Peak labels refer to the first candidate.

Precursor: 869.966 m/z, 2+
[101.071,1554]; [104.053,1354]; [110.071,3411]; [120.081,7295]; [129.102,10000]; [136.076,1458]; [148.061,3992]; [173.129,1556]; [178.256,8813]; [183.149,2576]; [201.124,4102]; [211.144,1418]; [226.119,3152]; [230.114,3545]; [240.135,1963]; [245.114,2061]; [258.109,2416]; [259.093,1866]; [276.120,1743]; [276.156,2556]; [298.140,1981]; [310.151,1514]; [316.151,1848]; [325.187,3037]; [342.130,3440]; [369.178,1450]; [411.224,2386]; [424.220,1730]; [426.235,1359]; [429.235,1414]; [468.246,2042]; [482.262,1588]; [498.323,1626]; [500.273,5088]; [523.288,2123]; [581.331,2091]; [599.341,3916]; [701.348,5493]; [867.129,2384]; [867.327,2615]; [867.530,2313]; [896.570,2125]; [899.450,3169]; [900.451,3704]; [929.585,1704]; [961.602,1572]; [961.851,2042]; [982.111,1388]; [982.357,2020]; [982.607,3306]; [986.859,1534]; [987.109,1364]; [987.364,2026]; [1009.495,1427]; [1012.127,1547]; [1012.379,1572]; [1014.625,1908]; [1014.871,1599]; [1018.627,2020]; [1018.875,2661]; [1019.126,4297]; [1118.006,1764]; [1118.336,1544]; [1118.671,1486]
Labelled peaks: 701.348: y6, 500.273: b5, 201.124: a2, 148.061: y1, 599.341: b6, 899.450: y8, 325.187: int(PQV), 258.109: y2-18, 411.224: b4-18, 523.288: int(PTPQV), 581.331: b6-18, 298.140: b3-18, 259.093: y2-17, 316.151: b3, 276.120: y2, 424.220: int(QPTP), 482.262: b5-18, 101.071: imm(Q), 1009.495: y9-18, 429.235: b4, 426.235: int(TPQV)
Interpretation: DLSLAVLQPTPQVTQE - 0.99
Elemental formula: C76H127N19O27
Calculated mass: 1737.9149 Da
Bonds covered: 8 of 15
Source protein: Pinin (PNN, Q9H307)
Residues: 504-519

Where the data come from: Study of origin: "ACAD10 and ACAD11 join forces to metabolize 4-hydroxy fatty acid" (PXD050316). The sample analysed here came from Homo sapiens. Conditions of this sample: material: cell lysate affinity pull-down; extract: anti-HA pull-down. Enzymatic digestion was performed using Glu-C. The fragmentation method was HCD, and the measurements were made on Orbitrap Fusion Lumos.